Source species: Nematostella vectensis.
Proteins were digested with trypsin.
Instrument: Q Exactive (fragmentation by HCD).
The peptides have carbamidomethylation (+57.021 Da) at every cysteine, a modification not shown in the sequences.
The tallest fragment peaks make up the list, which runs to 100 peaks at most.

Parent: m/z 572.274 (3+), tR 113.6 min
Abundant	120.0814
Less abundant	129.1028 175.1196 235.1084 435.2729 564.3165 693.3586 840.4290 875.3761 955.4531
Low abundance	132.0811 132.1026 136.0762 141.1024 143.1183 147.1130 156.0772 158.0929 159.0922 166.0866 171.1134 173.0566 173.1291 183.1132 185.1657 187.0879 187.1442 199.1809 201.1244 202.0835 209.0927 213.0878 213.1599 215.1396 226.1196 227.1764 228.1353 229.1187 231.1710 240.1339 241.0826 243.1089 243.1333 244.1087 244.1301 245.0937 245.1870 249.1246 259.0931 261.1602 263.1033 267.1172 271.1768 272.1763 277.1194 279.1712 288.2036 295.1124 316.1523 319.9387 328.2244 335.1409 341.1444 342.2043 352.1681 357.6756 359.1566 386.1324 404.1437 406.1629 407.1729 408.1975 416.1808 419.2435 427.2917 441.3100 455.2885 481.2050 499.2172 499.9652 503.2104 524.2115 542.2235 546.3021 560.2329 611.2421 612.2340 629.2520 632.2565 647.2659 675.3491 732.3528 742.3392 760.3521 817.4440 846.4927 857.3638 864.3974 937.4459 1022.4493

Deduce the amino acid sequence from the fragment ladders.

The precursor appears at m/z 572.274 with charge 3+; its neutral mass is 1713.800 Da.

y ions: C-terminus first, starting mass water plus a proton (19.018):
y1 175.1196: +156.1018 = R
y2 288.2036: +113.0840 = L/I
y3 435.2729: +147.0693 = F
y4 564.3165: +129.0436 = E
y5 693.3586: +129.0421 = E
y6 840.4290: +147.0704 = F
y7 955.4531: +115.0241 = D
Delta (MH+ - last y): 759.35 = an unassigned stretch

In the b series, reading runs from the N-terminus and begins at a proton (1.007):
b2 244.1301: +243.1228 = a gap that could be D + K, or R + S
b3 359.1566: +115.0265 = D
b4 416.1808: +57.0242 = G
b5 503.2104: +87.0296 = S
b6 560.2329: +57.0225 = G
b7 647.2659: +87.0330 = S
b8 760.3521: +113.0862 = L/I
b9 875.3761: +115.0240 = D
b10 1022.4493: +147.0732 = F

From these steps alone: [243.1228 Da]DGSGSLDFEEFLR. Read L as L or I.

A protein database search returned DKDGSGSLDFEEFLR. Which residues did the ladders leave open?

DK accounts for the 243.1228 gap (calc. 243.122).
Whole peptide: calculated 1713.785 Da, measured 1713.800.

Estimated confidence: very high
Fragment matches:
imm. F	120.0814
y4	564.3165
y5	693.3586
y1	175.1196
internal DF-CO	235.1084
y3	435.2729
y7	955.4531
b9	875.3761
y6	840.4290
b7	647.2659
b7-H2O	629.2520
internal LD	229.1187
y2	288.2036
internal FE-CO	249.1246
internal FE	277.1194
b2-H2O	226.1196
internal DF	263.1033
y5-H2O	675.3491
internal SL-CO	173.1291
internal SL	201.1244
b8	760.3521
b2	244.1301
b6	560.2329
b6-H2O	542.2235
b9-H2O	857.3638
b3	359.1566
y4-H2O	546.3021
y1-NH3	158.0929
y2-NH3	271.1768
b8-H2O	742.3392
y7-H2O	937.4459
internal SL-H2O	183.1132
b4	416.1808
b3-H2O	341.1444
b10	1022.4493
internal SLD	316.1523
internal EE-H2O	241.0826
b12-NH3^2	632.2565
internal GSG	202.0835
internal FEE	406.1629
a8	732.3528
internal EE	259.0931
b5	503.2104
internal DG	173.0566
internal FL	261.1602